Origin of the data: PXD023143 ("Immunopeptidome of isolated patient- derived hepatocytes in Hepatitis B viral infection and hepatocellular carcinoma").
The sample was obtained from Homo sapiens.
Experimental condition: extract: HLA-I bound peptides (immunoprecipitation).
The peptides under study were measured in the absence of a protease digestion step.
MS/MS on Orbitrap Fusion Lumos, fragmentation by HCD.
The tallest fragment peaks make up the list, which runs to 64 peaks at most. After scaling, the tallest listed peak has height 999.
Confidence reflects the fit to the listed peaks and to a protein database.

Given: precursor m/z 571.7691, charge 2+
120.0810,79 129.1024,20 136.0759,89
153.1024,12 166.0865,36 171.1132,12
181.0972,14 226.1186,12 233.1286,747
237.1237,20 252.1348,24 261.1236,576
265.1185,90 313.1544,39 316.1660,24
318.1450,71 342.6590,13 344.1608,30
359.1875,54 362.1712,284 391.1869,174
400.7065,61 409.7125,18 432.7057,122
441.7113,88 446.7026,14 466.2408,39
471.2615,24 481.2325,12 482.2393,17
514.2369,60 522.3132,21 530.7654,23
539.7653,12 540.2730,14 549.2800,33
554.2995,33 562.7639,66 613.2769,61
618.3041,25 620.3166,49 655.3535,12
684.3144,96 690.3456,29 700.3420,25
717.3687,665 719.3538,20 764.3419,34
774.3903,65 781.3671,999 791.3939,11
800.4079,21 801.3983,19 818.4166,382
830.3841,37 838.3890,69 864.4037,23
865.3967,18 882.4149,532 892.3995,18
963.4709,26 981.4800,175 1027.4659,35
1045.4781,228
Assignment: PYTPAM[+15.9949]QRY
Reliability: 99%
Next best: -
PTMs: oxidation on M6 | Backbone bonds with an ion: 7 of 8 | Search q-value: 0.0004 | Organism: Homo sapiens | Order not fixed by the main ion series: Q7-R8
Annotated peaks:
mz,ion
136.08,immonium Y
233.13,a2
237.12,internal YT-CO
261.12,b2
265.12,internal YT
342.66,y5 2+
344.16,b3-H2O
359.19,y6-CH4SO 2+
362.17,b3
391.19,y6 2+
409.71,y7-CH4SO 2+
432.71,y7-H2O 2+
441.71,y7 2+
466.24,y3
481.23,b8 2+
514.24,y8-H2O 2+
549.28,y4-CH4SO
562.76,precursor-H2O 2+
613.28,y4
620.32,y5-CH4SO
684.31,y5
717.37,y6-CH4SO
764.34,y6-NH3
781.37,y6
818.42,y7-CH4SO
864.40,y7-H2O
882.41,y7
981.48,y8-CH4SO
1027.47,y8-H2O
1045.48,y8